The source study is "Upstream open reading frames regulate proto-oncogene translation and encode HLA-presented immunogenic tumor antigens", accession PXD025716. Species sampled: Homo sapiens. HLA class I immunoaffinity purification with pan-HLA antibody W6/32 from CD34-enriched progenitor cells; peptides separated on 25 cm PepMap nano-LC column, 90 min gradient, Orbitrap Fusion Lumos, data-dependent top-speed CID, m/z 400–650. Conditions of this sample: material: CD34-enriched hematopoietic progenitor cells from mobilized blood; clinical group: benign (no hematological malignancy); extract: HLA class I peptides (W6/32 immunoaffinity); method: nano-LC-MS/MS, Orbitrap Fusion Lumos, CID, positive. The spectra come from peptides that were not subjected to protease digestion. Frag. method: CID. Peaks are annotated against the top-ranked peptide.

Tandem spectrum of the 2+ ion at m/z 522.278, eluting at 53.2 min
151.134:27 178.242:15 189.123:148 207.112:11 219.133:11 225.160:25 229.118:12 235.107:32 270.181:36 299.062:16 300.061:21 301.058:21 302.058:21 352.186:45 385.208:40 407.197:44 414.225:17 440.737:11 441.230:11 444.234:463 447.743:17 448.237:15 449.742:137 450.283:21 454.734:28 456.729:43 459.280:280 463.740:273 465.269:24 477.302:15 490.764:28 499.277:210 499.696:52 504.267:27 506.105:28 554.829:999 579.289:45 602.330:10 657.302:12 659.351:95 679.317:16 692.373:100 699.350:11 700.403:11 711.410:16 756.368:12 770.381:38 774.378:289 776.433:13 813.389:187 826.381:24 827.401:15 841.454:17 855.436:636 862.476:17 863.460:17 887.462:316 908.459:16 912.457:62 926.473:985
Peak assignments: 189.123 y2 | 352.186 y3 | 465.269 y4 | 602.330 y5 | 659.351 y6 | 774.378 y7 | 887.462 y8 | 444.234 y8 2+ | 270.181 b3 | 385.208 b4 | 579.289 b6 | 692.373 b7 | 855.436 b8 | 926.473 b9 | 463.740 b9 2+ | 756.368 y7-H2O | 908.459 b9-H2O | 454.734 b9-H2O 2+ | 207.112 int YA-CO | 229.118 int ID | 235.107 int YA
Sequence: GVIDGHIYAV [99%]
Share of listed intensity explained: 58% | Cleavages seen: 8 of 9 | Protein: Kelch-like ECH-associated protein 1 (KEAP1, Q14145) | Position in protein: 419-428 | Species: Homo sapiens | Residues whose order the peaks leave open: G1-V2